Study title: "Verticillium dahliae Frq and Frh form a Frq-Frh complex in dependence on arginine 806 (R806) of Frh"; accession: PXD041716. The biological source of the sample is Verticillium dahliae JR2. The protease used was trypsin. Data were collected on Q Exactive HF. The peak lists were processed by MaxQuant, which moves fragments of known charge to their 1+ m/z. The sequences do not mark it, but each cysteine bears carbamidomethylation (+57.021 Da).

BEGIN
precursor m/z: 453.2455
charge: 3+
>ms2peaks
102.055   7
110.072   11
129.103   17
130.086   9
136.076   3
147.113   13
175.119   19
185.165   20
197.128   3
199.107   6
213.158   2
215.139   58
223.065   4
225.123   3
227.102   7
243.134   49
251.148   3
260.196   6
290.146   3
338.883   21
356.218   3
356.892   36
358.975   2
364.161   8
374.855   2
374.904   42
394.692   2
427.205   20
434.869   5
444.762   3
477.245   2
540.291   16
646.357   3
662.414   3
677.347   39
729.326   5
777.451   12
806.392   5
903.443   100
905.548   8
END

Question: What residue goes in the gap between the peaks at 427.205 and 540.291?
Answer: The residue mass of leucine or isoleucine (L/I) is 113.084, which matches the gap of 113.086.

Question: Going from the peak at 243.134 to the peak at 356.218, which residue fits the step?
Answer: The gap comes to 113.084. The residue that fits is leucine or isoleucine (L/I), residue mass 113.084.

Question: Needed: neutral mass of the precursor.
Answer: Neutral mass = 3 × (m/z − 1.00728) = 1356.715 Da.

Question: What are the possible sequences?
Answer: LELVPEHIHDR, 99%

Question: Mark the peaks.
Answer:
102.055 E immonium
110.072 H immonium
175.119 y1
185.165 LV-CO internal
197.128 VP internal
199.107 PE-CO internal
213.158 LV internal
215.139 a2
225.123 b2-H2O
227.102 PE internal
243.134 b2
290.146 y2
356.218 b3
364.161 PEH internal
394.692 y6-H2O 2+
427.205 y3
477.245 PEHI internal
540.291 y4
677.347 y5
806.392 y6
903.443 y7

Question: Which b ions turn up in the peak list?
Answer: b2 and b3.

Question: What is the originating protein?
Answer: Fructose-1,6-bisphosphatase (BJF96_g3034, A0A2J8F4M6), residues 316 to 326.

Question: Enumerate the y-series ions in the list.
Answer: y1, y2, y3, y4, y5, y6 and y7.

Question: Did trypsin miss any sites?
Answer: There are none.